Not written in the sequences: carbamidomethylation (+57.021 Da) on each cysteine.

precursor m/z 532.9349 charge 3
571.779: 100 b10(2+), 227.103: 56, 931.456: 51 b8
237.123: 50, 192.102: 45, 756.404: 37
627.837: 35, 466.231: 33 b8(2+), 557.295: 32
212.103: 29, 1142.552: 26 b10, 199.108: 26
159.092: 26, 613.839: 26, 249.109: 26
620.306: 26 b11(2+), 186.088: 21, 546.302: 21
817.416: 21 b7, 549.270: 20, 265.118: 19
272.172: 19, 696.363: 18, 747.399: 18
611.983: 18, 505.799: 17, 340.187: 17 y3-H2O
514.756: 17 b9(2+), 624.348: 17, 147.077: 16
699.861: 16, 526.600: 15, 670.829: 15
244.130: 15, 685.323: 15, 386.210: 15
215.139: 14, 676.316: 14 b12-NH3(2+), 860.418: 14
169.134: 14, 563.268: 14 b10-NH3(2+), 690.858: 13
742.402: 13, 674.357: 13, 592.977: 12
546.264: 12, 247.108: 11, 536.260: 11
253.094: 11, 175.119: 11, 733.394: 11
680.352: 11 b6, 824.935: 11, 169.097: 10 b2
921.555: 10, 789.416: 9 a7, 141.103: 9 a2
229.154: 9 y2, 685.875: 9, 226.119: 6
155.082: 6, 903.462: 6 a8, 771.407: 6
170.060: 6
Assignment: APNLHFHNPNPEIP
Match confidence: very strong, 99%
Molecular formula: C73H105N21O20
Share of listed intensity explained: 29%
Backbone bonds with an ion: 8 of 13
From protein: Fatty acid synthase (Fasn, P19096)
Location: 354-367
Protein's organism: Mus musculus

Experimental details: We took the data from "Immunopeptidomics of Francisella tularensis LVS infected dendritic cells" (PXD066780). The workflow contained no protease digestion step. Instrument of acquisition: Q Exactive.